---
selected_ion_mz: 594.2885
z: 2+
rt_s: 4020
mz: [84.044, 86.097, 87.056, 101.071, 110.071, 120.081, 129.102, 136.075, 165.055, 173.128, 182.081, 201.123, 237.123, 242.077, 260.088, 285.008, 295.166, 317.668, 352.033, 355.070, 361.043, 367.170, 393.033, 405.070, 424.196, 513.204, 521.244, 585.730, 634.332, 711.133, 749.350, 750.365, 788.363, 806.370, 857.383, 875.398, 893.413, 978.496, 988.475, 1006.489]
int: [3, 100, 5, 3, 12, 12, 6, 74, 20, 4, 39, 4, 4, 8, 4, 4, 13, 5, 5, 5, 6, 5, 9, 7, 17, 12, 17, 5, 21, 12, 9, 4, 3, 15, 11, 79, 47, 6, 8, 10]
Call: HTQGPLDGSLY
How sure: 99%
Mods: none
Molecular formula: C52H78N14O18
Precursor mass error: +0.5 ppm
Backbone bonds with an ion: 8 of 10
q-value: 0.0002
Protein: Tensin-1 (TNS1, Q9HBL0)
Position in protein: 481-491
Species: Homo sapiens
Residues the ladder does not order: H1-Q3
Peak assignments: 182.081 y(1) +Y | 295.166 y(2) +L | 367.170 b(3) +HTQ | 424.196 b(4) +G | 521.244 b(5) +P | 634.332 b(6) +L | 317.668 b(6)++ | 749.350 b(7) +D | 806.370 b(8) +G | 893.413 b(9) +S | 1006.489 b(10) +L | 788.363 b(8)-H2O | 875.398 b(9)-H2O | 988.475 b(10)-H2O | 978.496 a(10) | 173.128 internal-SL-CO | 201.123 internal-SL | 242.077 internal-DGS-H2O | 260.088 internal-DGS | 84.044 imm Q-NH3 | 86.097 imm L/I | 101.071 imm Q | 110.071 imm H | 136.075 imm Y

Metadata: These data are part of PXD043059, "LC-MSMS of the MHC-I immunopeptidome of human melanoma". The sample under study is from Homo sapiens. Experimental condition: extract: MHC class I immunoprecipitated peptides. Was there a digestion step? No, the peptides were measured without protease treatment. Acquisition was done on orbitrap.